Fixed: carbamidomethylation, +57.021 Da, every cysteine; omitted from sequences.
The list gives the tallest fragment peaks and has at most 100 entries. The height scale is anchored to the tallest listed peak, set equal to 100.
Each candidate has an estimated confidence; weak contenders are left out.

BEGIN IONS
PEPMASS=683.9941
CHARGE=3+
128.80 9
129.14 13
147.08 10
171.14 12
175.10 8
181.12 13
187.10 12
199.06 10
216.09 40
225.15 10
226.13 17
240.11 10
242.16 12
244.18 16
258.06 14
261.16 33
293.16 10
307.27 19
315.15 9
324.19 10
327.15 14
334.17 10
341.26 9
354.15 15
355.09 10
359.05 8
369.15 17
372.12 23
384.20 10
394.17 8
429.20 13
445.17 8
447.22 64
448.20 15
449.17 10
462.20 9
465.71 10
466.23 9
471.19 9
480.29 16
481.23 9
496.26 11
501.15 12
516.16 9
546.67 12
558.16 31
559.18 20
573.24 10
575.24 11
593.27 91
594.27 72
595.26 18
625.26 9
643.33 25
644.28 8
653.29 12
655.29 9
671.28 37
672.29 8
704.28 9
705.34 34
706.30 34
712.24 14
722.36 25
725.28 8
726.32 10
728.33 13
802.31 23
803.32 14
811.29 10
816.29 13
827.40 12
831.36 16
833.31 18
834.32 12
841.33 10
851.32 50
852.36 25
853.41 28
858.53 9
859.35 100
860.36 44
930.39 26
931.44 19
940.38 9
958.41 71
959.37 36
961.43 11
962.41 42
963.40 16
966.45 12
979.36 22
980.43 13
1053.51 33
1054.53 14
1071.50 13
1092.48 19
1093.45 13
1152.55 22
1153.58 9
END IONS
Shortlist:
#1 FSHEGLMGVLQEQFGENK 99%
Modified residues: none
Calculated monoisotopic mass: 2048.9626 Da
Precursor mass error: -1.0 ppm
Matched intensity: 53%
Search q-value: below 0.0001
Organism: Trichodesmium erythraeum
Observed mass: 2048.960 Da
Order not fixed by the main ion series: F1-H3, M7-G8, G15-E16
Annotated peaks:
y(1)	147.08
y(2)	261.16
y(4)	447.22
y(5)	594.27
y(6)	722.36
y(7)	851.32
y(8)	979.36
y(9)	1092.48
y(9)^2	546.67
b(3)	372.12
b(4)	501.15
b(5)	558.16
b(6)	671.28
b(8)	859.35
b(9)	958.41
b(10)	1071.50
y(4)-H2O	429.20
y(6)-H2O	704.28
y(7)-H2O	833.31
y(8)-H2O	961.43
y(8)-NH3	962.41
b(3)-H2O	354.15
b(6)-H2O	653.29
b(8)-H2O	841.33
b(9)-H2O	940.38
b(10)-H2O	1053.51
a(6)	643.33
b(7) or b(14)^2	802.31
y(4) M+1	448.20
y(5) M+1	595.26
b(6) M+1	672.29
y(7) M+1	852.36
b(8) M+1	860.36
b(9) M+1	959.37
y(8)-NH3 M+1	963.40
y(8) M+1	980.43
b(10)-H2O M+1	1054.53
y(9) M+1	1093.45

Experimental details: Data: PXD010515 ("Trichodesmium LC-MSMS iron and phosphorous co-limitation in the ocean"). Sample origin: Trichodesmium erythraeum IMS101. The peptides come from proteins digested with trypsin. Tandem mass spectra were obtained on Orbitrap Fusion. The fragment scans are low resolution (about ±0.5 m/z).